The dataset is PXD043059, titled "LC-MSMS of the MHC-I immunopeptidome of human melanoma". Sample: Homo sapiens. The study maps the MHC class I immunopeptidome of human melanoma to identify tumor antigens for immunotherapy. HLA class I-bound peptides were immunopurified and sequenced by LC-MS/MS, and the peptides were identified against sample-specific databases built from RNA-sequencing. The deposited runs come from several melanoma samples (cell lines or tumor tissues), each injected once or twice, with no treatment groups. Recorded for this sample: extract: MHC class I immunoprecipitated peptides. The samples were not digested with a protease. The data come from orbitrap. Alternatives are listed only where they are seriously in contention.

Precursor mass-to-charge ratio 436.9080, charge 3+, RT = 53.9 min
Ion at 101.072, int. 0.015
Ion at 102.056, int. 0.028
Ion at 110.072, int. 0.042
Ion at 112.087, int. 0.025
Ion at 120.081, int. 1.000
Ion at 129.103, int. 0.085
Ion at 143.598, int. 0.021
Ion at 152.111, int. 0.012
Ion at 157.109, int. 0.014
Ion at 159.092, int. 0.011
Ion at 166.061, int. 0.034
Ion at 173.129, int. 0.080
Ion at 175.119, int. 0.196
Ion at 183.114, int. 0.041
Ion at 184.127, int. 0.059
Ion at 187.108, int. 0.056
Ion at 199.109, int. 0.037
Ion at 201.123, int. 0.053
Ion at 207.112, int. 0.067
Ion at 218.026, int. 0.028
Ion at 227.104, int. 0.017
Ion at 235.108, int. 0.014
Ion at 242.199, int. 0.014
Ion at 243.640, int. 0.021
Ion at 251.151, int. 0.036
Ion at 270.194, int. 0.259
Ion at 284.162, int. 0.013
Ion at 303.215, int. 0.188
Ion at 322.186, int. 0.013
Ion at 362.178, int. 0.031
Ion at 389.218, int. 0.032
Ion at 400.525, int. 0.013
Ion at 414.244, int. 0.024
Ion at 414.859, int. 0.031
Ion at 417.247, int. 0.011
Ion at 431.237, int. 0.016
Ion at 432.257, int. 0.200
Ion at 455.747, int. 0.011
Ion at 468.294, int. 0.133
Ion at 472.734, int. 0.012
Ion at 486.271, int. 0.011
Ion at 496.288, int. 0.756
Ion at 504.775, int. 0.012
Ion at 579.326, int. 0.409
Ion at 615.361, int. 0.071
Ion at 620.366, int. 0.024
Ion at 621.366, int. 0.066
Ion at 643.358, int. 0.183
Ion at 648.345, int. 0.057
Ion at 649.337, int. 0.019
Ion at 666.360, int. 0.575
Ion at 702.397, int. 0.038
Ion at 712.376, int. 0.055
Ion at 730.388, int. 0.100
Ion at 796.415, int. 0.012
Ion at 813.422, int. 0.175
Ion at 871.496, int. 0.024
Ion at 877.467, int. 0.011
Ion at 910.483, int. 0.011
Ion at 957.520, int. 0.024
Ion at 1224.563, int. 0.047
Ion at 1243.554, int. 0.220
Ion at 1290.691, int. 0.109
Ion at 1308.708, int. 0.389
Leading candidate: RLPEFSFEKR
Posterior probability: 99%
Error: +2.7 ppm | Share of listed intensity explained: 81% | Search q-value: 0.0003 | Protein match: Endoplasmic reticulum junction formation protein lunapark (LNPK, Q9C0E8) | Organism: Homo sapiens | Observed mass: 1307.702 Da | Order not shown by the fragments: R1-L2
Peak annotations: 102.056 immonium E; 112.087 immonium R-NH3; 120.081 immonium F; 143.598 y2-NH3++; 152.111 y2++; 157.109 y1-H2O; 175.119 y1; 184.127 b3++; 199.109 int PE-CO; 207.112 int FS-CO; 227.104 int PE; 235.108 int FS; 242.199 a2; 270.194 b2; 303.215 y2; 322.186 b5++; 414.244 y3-H2O; 431.237 precursor-NH3+++; 432.257 y3; 468.294 a4; 496.288 b4; 579.326 y4; 615.361 a5; 643.358 b5; 648.345 y5-H2O; 649.337 y5-NH3; 666.360 y5; 702.397 a6; 712.376 b6-H2O; 730.388 b6; 813.422 y6; 877.467 b7; 1308.708 precursor